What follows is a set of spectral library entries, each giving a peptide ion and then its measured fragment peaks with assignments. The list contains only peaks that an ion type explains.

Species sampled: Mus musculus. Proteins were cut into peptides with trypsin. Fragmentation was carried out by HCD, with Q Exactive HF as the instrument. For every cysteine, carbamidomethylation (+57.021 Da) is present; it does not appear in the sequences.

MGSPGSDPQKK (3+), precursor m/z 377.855
129.103, 100.0 = y1-H2O;
130.087, 18.8 = y1-NH3;
147.113, 17.0 = y1;
189.070, 7.5 = b2;
250.663, 5.0 = y4^2;
257.197, 2.9 = y2-H2O;
275.208, 7.1 = y2;
276.102, 3.0 = b3;
385.255, 2.9 = y3-H2O;
386.240, 3.4 = y3-NH3;
428.731, 9.7 = y8^2;
500.320, 25.9 = y4;
702.378, 2.8 = y6;
759.401, 11.2 = y7;
856.452, 4.0 = y8
How sure: 99%

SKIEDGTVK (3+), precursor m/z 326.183
129.103, 100.0 = y1-H2O;
130.087, 35.4 = y1-NH3;
147.113, 37.6 = y1;
198.124, 4.6 = b2-H2O;
216.135, 12.2 = b2;
228.171, 1.9 = y2-H2O;
246.181, 11.5 = y2;
311.208, 8.2 = b3-H2O;
329.219, 6.9 = b3;
347.229, 2.5 = y3;
386.240, 6.5 = y4-H2O;
404.250, 5.8 = y4;
458.262, 2.4 = b4;
501.268, 2.5 = y5-H2O;
519.277, 3.7 = y5;
612.300, 4.0 = b6-H2O;
630.310, 3.3 = b6
How sure: 99%

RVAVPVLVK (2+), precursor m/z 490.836
112.087, 7.8 = imm. R-NH3;
129.103, 73.1 = y1-H2O;
130.087, 57.9 = y1-NH3;
147.113, 66.4 = y1;
228.171, 4.0 = y2-H2O;
246.182, 25.7 = y2;
262.171, 11.3 = b5^2;
268.166, 3.6 = internal AVP;
310.213, 5.4 = internal PVL;
359.240, 9.0 = b7-H2O^2;
359.266, 8.1 = y3;
398.288, 11.7 = a4;
409.257, 7.5 = b4-NH3;
426.283, 62.5 = b4;
523.336, 3.9 = b5;
555.388, 3.2 = y5;
594.410, 47.7 = a6;
605.379, 4.9 = b6-NH3;
622.405, 100.0 = b6;
707.494, 60.2 = a7;
718.463, 4.6 = b7-NH3;
735.489, 74.5 = b7;
806.562, 26.8 = a8;
834.555, 10.6 = b8
How sure: 98%

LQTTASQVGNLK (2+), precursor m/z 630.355
129.103, 100.0 = y1-H2O;
130.086, 39.0 = y1-NH3;
147.113, 48.1 = y1;
225.123, 30.4 = b2-NH3;
242.150, 57.0 = b2;
260.197, 19.1 = y2;
285.156, 9.8 = internal QVG;
357.213, 7.9 = y3-NH3;
374.240, 15.1 = y3;
414.235, 8.3 = y4-NH3;
431.262, 52.4 = y4;
530.332, 34.4 = y5;
745.422, 28.7 = y7;
816.459, 26.7 = y8;
917.507, 25.1 = y9;
1018.553, 45.1 = y10
How sure: 99%